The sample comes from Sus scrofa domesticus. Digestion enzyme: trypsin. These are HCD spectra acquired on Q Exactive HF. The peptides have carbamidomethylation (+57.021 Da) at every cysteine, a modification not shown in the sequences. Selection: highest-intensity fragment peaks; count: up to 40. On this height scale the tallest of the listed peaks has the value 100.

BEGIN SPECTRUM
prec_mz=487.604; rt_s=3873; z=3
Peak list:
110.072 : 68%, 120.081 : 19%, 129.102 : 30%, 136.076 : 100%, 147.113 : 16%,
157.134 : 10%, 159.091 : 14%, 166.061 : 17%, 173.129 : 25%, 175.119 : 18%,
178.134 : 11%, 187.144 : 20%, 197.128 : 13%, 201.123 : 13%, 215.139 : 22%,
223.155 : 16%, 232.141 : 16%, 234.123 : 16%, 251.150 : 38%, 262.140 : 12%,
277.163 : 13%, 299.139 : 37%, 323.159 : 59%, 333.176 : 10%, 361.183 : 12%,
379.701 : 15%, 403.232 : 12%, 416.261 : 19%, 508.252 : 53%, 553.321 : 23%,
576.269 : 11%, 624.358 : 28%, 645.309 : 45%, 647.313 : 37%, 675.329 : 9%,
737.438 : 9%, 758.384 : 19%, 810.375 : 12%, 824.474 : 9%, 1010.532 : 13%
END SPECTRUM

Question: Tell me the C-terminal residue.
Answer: R, arginine.

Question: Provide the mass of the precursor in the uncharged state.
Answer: That works out to 1459.790 Da: (m/z − 1.00728) × 3.

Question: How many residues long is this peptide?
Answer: 13 amino acid residues.

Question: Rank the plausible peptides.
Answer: LHSLDASIAHLQR
Conf.: 0.99
Also possible: none

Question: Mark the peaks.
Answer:
110.072 → imm. H
175.119 → y1
223.155 → a2
251.150 → b2
277.163 → y4++
416.261 → y3
553.321 → y4
624.358 → y5
737.438 → y6
824.474 → y7
1010.532 → y9

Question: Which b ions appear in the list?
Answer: b2.

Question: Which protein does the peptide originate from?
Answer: Laminin subunit alpha-5 (A0A480YRQ6), residues 2212 to 2224 (other genes whose proteins hold it: 17).

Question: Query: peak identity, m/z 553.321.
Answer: At m/z 553.321: y4, corresponding to the last 4 residues (HLQR), charge 1+.